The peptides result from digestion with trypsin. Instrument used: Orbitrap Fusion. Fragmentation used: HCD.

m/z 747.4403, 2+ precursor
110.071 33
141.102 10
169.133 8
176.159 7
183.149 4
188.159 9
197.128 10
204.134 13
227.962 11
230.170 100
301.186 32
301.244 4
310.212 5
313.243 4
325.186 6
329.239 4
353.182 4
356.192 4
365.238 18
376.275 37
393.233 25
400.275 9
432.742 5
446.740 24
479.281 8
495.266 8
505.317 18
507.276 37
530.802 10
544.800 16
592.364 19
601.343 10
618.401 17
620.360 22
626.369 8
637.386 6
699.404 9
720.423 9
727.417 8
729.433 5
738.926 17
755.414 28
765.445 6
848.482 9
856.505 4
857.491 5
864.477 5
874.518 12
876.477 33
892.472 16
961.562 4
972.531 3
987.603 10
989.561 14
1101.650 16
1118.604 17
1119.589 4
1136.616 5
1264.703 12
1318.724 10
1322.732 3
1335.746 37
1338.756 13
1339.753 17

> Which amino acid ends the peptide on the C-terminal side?
Lysine, K.

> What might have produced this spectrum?
(+229.16)-YNLQQLQ(+0.98)K(+229.16) (high, 99%)

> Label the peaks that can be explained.
230.17 → whole tag
507.28 → b(2)
376.28 → y(1)
876.48 → b(5)
393.23 → b(1)
620.36 → b(3)
592.36 → a(3)
505.32 → y(2)
365.24 → a(1)
738.93 → parent-NH3^2+
1118.60 → b(7)
618.40 → y(3)
1101.65 → y(7)
989.56 → b(6)
874.52 → y(5)
987.60 → y(6)
848.48 → a(5)
479.28 → a(2)
857.49 → y(5)-NH3
729.43 → y(4)-NH3
961.56 → a(6)
356.19 → int NLQ
972.53 → b(6)-NH3